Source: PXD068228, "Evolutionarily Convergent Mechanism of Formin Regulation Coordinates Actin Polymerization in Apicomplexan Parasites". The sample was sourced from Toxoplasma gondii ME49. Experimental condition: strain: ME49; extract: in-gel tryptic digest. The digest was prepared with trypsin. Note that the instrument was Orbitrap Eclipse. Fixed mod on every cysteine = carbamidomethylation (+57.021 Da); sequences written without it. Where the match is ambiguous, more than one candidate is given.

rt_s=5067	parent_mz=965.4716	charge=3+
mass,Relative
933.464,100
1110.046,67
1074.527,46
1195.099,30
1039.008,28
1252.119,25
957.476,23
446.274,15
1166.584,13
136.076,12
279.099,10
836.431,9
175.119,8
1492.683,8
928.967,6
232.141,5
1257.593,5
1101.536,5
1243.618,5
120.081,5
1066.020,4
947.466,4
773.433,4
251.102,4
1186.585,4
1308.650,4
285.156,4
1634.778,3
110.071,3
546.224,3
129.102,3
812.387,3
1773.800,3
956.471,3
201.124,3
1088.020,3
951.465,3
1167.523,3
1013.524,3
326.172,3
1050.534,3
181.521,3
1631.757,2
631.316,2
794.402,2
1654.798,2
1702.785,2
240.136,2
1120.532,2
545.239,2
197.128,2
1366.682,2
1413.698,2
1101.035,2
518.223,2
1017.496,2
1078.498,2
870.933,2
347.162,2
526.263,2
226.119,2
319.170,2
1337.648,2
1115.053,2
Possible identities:
- YDLNGLAAYGGQPFREETTHLDASLR 0.99
Modified residues: none; Calculated mass: 2893.3995 Da; Protein match: Rhoptry neck protein RON8 (RON8, S8F1T4); Position in protein: 2226-2251; Protein's organism: Toxoplasma gondii; Observed mass: 2893.393 Da
Peak assignments: 175.119 -> y1 | 446.274 -> y4 | 836.431 -> y14²⁺ | 928.967 -> y16²⁺ | 957.476 -> y17²⁺ | 1039.008 -> y18²⁺ | 1074.527 -> y19²⁺ | 1110.046 -> y20²⁺ | 1166.584 -> y21²⁺ | 1195.099 -> y22²⁺ | 1252.119 -> y23²⁺ | 1308.650 -> y24²⁺ | 279.099 -> b2 | 1654.798 -> y14-NH3 | 1066.020 -> y19-NH3²⁺ | 1101.035 -> y20-H2O²⁺ | 1101.536 -> y20-NH3²⁺ | 1186.585 -> y22-NH3²⁺ | 1243.618 -> y23-NH3²⁺ | 545.239 -> b5-H2O | 546.224 -> b5-NH3 | 1078.498 -> b11-NH3 | 251.102 -> a2 | 201.124 -> internal SL | 226.119 -> internal QP | 285.156 -> internal LNG | 110.071 -> H immonium | 120.081 -> F immonium | 136.076 -> Y immonium